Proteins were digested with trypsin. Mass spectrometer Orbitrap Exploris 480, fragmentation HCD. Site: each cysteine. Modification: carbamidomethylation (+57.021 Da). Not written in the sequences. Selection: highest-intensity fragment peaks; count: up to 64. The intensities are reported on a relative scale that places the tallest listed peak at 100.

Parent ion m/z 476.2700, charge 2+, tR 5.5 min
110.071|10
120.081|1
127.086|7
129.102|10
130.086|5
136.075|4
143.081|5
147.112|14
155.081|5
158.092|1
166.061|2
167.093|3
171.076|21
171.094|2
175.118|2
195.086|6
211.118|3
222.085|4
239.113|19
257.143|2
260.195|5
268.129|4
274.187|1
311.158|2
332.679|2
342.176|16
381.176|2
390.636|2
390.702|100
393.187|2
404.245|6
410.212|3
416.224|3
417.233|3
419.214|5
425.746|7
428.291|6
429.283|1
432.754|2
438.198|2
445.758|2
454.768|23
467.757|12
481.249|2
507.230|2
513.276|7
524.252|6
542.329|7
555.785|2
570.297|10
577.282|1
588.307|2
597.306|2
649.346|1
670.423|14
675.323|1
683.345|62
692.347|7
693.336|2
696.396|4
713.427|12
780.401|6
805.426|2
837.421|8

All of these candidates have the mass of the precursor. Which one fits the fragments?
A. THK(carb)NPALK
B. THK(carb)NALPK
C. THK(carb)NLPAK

Option A. The matched b and y ions number 12 for A, 9 for B and 9 for C.

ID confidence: 90%
Peak labels: 110.071 immonium H | 129.102 y1-H2O | 130.086 y1-NH3 | 147.112 y1 | 211.118 a2 | 239.113 b2 | 260.195 y2 | 311.158 b5 2+ | 393.187 b3-NH3 | 410.212 b3 | 417.233 y7-NH3 2+ | 425.746 y7 2+ | 428.291 y4 | 467.757 p-NH3 2+ | 507.230 b4-NH3 | 524.252 b4 | 542.329 y5 | 675.323 b6-NH3 | 692.347 b6 | 696.396 y6-NH3 | 713.427 y6 | 805.426 b7